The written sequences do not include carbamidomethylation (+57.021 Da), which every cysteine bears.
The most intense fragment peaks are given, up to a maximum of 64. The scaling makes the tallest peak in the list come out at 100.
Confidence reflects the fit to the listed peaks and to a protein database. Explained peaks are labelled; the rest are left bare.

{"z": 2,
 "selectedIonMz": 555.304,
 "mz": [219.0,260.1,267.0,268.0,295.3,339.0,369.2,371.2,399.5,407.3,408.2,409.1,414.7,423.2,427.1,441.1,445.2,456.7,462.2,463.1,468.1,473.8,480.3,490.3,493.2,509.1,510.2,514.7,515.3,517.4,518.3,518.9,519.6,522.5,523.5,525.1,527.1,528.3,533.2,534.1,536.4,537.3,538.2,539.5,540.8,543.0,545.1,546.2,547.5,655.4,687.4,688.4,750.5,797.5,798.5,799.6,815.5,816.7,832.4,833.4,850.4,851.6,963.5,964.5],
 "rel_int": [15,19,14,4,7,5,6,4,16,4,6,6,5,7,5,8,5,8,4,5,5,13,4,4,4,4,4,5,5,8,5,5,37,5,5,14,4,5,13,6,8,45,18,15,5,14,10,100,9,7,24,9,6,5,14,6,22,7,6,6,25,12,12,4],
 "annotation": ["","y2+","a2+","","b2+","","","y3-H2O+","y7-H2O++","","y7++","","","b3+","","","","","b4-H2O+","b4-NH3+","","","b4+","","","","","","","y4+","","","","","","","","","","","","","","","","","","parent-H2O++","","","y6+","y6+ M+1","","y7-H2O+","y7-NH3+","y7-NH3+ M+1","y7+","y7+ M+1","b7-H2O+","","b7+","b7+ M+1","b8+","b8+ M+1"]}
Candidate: YMQGLKELK
Estimated confidence: 99%
Competing matches: none
Mods: none
Monoisotopic mass: 1108.5951 Da
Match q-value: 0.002
Protein match: Leucine-rich repeat flightless-interacting protein 2 (Lrrfip2, A0A668KLE1)

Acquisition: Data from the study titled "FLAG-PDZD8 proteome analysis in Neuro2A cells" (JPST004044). The sample derives from Mus musculus. Sample details: strain: Neuro2A; material: cells; extract: FLAG immunoprecipitate. The proteins underwent trypsin digestion. Instrument used: LTQ Orbitrap. Fragment tolerance: 0.5 m/z.